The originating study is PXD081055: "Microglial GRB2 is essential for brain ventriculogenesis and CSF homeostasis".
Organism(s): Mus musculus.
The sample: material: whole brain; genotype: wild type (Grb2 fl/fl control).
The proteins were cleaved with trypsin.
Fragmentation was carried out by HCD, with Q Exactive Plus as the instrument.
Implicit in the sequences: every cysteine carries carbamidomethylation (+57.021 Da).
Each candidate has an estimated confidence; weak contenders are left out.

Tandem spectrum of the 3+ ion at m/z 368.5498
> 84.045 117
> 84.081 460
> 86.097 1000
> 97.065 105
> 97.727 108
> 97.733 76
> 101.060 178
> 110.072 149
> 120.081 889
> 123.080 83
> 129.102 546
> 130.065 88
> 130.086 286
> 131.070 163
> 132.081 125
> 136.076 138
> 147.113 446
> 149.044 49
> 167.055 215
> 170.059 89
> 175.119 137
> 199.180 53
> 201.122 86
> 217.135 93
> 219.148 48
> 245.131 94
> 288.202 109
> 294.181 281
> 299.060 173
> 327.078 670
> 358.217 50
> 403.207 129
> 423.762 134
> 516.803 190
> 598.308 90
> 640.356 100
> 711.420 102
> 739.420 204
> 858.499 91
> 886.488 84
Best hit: AWRPSIVFK
P(correct): 0.99
PTMs: none; Molecular formula: C54H82N14O11; Precursor mass error: -1.1 ppm; Intensity explained: 54%; Backbone bonds with an ion: 5 of 8; Protein's organism: Mus musculus; Order not shown by the fragments: R3-S5, I6-V7
Labelled peaks:
imm. K-NH3: 84.081
imm. L/I: 86.097
imm. F: 120.081
y1-H2O: 129.102
y1-NH3: 130.086
y1: 147.113
internal SI: 201.122
y2: 294.181
y7(2+): 423.762
y8(2+): 516.803
b5: 598.308